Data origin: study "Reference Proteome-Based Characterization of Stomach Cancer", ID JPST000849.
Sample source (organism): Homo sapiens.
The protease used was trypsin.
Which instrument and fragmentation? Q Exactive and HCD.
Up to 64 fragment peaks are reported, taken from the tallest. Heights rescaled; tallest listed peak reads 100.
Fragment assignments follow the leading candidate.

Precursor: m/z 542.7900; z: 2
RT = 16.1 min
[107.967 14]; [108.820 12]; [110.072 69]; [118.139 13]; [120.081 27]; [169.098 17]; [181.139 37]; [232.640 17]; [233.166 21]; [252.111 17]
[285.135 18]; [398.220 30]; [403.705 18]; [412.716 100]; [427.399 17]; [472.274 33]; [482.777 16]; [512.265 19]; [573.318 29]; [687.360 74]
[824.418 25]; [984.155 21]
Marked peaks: 110.07 is imm(H), 120.08 is imm(F), 181.14 is y1, 233.17 is a2, 252.11 is internal HN, 285.14 is internal FH, 398.22 is b3, 403.71 is y7-H2O 2+, 412.72 is y7 2+, 472.27 is y4, 512.27 is b4, 573.32 is y5, 687.36 is y6, 824.42 is y7
Possible peptides:
1. LFHNTPGHR[Label:13C(6)]	99%
Calculated monoisotopic mass: 1083.5669 Da; Share of listed intensity explained: 81%; Bonds covered: 5 of 8; From protein: Transducin beta-like protein 2 (TBL2, Q9Y4P3); Residues: 398-406; Neutral mass: 1083.565 Da; Residues the ladder does not order: L1-F2, P6-H8